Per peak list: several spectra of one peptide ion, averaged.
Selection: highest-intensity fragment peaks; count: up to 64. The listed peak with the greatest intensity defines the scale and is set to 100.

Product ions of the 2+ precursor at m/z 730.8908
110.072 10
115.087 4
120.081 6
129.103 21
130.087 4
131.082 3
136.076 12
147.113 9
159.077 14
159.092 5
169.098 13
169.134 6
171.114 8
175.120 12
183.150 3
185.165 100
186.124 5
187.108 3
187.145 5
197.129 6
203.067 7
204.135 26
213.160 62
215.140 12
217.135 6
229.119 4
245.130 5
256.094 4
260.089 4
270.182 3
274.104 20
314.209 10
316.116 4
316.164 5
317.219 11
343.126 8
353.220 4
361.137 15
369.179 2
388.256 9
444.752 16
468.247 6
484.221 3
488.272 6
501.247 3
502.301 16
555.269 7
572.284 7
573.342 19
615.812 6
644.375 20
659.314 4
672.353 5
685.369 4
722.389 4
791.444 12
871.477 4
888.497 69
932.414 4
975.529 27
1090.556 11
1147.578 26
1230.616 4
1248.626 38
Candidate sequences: {"VLTGDSPFAANALGK": "99%"}
PTMs: none
Fragment ions: 147.113 (y1) | 204.135 (y2) | 317.219 (y3) | 388.256 (y4) | 502.301 (y5) | 573.342 (y6) | 644.375 (y7) | 791.444 (y8) | 888.497 (y9) | 444.752 (y9²⁺) | 975.529 (y10) | 488.272 (y10²⁺) | 1090.556 (y11) | 1147.578 (y12) | 1248.626 (y13) | 213.160 (b2) | 314.209 (b3) | 129.103 (y1-H2O) | 130.087 (y1-NH3) | 186.124 (y2-H2O) | 187.108 (y2-NH3) | 871.477 (y9-NH3) | 1230.616 (y13-H2O) | 615.812 (y13-H2O²⁺) | 672.353 (y14-H2O²⁺) | 353.220 (b4-H2O) | 468.247 (b5-H2O) | 185.165 (a2) | 131.082 (internal-TG-CO) | 159.077 (internal-TG) | 171.114 (internal-LG) | 187.145 (internal-LT-CO) | 197.129 (internal-LT-H2O) | 203.067 (internal-DS) | 215.140 (internal-LT) | 217.135 (internal-PF-CO) | 245.130 (internal-PF) | 256.094 (internal-TGD-H2O) | 260.089 (internal-GDS) | 274.104 (internal-TGD) | 316.164 (internal-PFA) | 361.137 (internal-TGDS) | 501.247 (internal-PFAAN) | 572.284 (internal-PFAANA) | 120.081 (imm(F))

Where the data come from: Source species: Escherichia coli. The fragmentation method was HCD.